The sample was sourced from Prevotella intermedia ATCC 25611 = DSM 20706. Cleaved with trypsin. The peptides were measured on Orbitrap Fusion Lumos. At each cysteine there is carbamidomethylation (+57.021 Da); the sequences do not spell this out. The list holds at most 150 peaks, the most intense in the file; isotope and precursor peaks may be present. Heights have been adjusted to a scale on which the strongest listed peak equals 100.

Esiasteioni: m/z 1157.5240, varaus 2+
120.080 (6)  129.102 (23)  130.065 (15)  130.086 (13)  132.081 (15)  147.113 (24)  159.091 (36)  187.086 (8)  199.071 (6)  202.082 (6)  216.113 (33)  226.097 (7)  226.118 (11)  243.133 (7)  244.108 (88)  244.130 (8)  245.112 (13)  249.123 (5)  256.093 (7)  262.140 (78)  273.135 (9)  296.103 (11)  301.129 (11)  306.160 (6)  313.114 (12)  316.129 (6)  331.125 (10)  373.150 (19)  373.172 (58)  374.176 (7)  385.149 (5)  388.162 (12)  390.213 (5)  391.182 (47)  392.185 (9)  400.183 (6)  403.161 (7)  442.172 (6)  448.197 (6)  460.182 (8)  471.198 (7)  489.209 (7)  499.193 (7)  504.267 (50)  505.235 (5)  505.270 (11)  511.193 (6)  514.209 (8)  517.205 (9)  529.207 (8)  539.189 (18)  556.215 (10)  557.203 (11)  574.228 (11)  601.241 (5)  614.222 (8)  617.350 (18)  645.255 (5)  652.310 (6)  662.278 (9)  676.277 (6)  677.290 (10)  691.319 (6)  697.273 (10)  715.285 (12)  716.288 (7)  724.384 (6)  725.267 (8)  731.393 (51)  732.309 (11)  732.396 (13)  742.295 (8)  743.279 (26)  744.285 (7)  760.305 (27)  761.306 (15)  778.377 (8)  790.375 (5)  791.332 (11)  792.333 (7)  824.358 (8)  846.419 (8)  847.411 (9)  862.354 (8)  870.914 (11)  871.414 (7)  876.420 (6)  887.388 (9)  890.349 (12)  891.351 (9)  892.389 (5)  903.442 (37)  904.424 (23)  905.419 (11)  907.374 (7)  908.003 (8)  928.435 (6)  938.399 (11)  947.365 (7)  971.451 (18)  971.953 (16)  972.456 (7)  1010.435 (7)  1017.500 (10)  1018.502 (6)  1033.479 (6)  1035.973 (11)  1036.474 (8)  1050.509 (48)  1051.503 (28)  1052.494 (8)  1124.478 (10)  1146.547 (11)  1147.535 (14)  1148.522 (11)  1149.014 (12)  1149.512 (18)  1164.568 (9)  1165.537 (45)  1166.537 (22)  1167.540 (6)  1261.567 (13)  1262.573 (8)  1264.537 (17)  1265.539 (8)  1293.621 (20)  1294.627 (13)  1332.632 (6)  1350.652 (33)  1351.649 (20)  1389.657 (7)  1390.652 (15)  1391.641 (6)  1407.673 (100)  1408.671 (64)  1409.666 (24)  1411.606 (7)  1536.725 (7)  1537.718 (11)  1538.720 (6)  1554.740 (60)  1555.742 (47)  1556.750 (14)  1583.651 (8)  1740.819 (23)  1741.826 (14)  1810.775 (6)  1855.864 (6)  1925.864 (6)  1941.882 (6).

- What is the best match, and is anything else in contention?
  GWESNWFGGKDFGDNLLEDK 99%

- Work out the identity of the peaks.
  120.08 -> Imm-F, 129.10 -> y(1)-H2O, 130.09 -> y(1)-NH3, 147.11 -> y(1), 159.09 -> Imm-W, 202.08 -> int(SN), 216.11 -> a(2), 226.10 -> b(2)-H2O, 243.13 -> int(LE), 244.11 -> b(2), 244.13 -> y(2)-H2O, 245.11 -> b(2) isotope, 262.14 -> y(2), 273.14 -> int(NW-CO), 301.13 -> int(NW), 313.11 -> int(ESN-H2O), 316.13 -> int(WE), 331.13 -> int(ESN), 373.15 -> b(3), 373.17 -> y(3)-H2O, 374.18 -> y(3)-H2O isotope, 385.15 -> int(WES-H2O), 388.16 -> int(SNW), 390.21 -> int(FGGK), 391.18 -> y(3), 392.19 -> y(3) isotope, 400.18 -> int(GDNL), 403.16 -> int(WES), 442.17 -> b(4)-H2O, 448.20 -> int(NWF), 460.18 -> b(4), 504.27 -> y(4), 505.27 -> y(4) isotope, 517.21 -> int(WESN), 556.22 -> b(5)-H2O, 557.20 -> b(5)-NH3, 574.23 -> b(5), 617.35 -> y(5), 731.39 -> y(6), 732.31 -> a(6), 732.40 -> y(6) isotope, 742.30 -> b(6)-H2O, 743.28 -> b(6)-NH3, 744.29 -> b(6)-NH3 isotope, 760.31 -> b(6), 761.31 -> b(6) isotope, 846.42 -> y(7), 870.91 -> y(15)^2, 871.41 -> y(15)^2 isotope, 890.35 -> b(7)-NH3, 891.35 -> b(7)-NH3 isotope, 903.44 -> y(8), 907.37 -> b(7), 947.37 -> b(8)-NH3, 971.45 -> y(17)^2, 971.95 -> y(17)^2 isotope, 972.46 -> y(17)^2 2nd isotope, 1033.48 -> y(9)-NH3, 1035.97 -> y(18)^2, 1036.47 -> y(18)^2 isotope, 1050.51 -> y(9), 1147.54 -> y(10)-H2O, 1148.52 -> prec-H2O^2, 1165.54 -> y(10), 1166.54 -> y(10) isotope, 1167.54 -> y(10) 2nd isotope, 1264.54 -> b(11), 1265.54 -> b(11) isotope, 1293.62 -> y(11), 1294.63 -> y(11) isotope, 1332.63 -> y(12)-H2O, 1350.65 -> y(12), 1351.65 -> y(12) isotope, 1389.66 -> y(13)-H2O, 1390.65 -> y(13)-NH3, 1407.67 -> y(13), 1408.67 -> y(13) isotope, 1409.67 -> y(13) 2nd isotope, 1411.61 -> b(12), 1536.73 -> y(14)-H2O, 1537.72 -> y(14)-NH3, 1538.72 -> y(14)-NH3 isotope, 1554.74 -> y(14), 1555.74 -> y(14) isotope, 1556.75 -> y(14) 2nd isotope, 1583.65 -> b(14), 1740.82 -> y(15), 1741.83 -> y(15) isotope, 1810.78 -> b(16), 1941.88 -> y(17)

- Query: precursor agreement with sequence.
  That is an error of -0.2 ppm, since the calculated m/z is 1157.5242.